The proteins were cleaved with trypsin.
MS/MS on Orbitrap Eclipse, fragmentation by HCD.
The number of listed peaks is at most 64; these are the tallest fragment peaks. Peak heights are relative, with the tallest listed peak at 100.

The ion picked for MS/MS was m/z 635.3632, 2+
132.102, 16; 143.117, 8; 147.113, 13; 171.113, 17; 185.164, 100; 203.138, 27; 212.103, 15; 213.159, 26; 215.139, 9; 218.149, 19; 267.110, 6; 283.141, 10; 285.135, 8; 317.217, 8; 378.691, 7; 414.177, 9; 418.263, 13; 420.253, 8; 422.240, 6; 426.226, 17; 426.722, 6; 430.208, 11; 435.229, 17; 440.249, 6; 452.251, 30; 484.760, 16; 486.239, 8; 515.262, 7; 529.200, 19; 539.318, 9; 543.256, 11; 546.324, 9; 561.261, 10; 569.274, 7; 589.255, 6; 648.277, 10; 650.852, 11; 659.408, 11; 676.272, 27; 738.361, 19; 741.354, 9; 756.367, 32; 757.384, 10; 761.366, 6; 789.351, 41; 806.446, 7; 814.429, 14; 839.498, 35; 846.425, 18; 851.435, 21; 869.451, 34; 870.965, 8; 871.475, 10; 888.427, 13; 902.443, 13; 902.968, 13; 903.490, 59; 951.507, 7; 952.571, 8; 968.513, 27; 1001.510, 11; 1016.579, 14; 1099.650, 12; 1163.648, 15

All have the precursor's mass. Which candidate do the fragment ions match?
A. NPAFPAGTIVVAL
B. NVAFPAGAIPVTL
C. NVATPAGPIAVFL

A fits best.

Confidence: 99%
Peak annotations: 132.102 (y1), 203.138 (y2), 212.103 (b2), 283.141 (b3), 430.208 (b4), 440.249 (PAGTI internal), 539.318 (PAGTIV internal), 738.361 (b8-H2O), 756.367 (b8), 851.435 (b9-H2O), 869.451 (b9), 968.513 (b10)